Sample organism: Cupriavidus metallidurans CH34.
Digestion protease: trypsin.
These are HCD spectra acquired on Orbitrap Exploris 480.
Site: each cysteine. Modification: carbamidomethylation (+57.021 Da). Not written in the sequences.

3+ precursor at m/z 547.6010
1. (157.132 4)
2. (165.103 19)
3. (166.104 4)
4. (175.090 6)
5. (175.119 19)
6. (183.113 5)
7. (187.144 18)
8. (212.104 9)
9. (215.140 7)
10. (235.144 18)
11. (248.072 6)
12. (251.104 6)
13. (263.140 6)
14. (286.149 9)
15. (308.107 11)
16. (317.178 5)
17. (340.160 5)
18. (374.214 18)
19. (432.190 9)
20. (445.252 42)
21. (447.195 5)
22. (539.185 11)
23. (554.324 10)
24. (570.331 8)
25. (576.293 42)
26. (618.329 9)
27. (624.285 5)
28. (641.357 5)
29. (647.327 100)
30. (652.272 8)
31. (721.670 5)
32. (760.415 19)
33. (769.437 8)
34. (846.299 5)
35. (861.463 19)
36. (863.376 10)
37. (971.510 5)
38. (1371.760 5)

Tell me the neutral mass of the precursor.
M = (m/z − 1.00728) × 3 = 1639.781 Da.

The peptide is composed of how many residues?
15 residues.

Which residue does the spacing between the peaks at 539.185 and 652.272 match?
Observed difference: 113.087. Matching residue: leucine or isoleucine (L/I). Residue mass: 113.084.

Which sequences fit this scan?
FCSSGLQTIAMAAQR - very strong, 99%

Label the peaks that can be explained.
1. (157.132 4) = n/a
2. (165.103 19) = n/a
3. (166.104 4) = n/a
4. (175.090 6) = n/a
5. (175.119 19) = y1
6. (183.113 5) = n/a
7. (187.144 18) = internal-TI-CO
8. (212.104 9) = n/a
9. (215.140 7) = internal-TI
10. (235.144 18) = n/a
11. (248.072 6) = internal-CS
12. (251.104 6) = n/a
13. (263.140 6) = n/a
14. (286.149 9) = y2-NH3
15. (308.107 11) = b2
16. (317.178 5) = n/a
17. (340.160 5) = n/a
18. (374.214 18) = y3
19. (432.190 9) = n/a
20. (445.252 42) = y4
21. (447.195 5) = n/a
22. (539.185 11) = b5
23. (554.324 10) = n/a
24. (570.331 8) = n/a
25. (576.293 42) = y5
26. (618.329 9) = n/a
27. (624.285 5) = a6
28. (641.357 5) = n/a
29. (647.327 100) = y6
30. (652.272 8) = b6
31. (721.670 5) = n/a
32. (760.415 19) = y7
33. (769.437 8) = n/a
34. (846.299 5) = n/a
35. (861.463 19) = y8
36. (863.376 10) = b8-H2O
37. (971.510 5) = y9-H2O
38. (1371.760 5) = n/a

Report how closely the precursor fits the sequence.
m/z calculated: 547.6010. Resulting error: +0.1 ppm.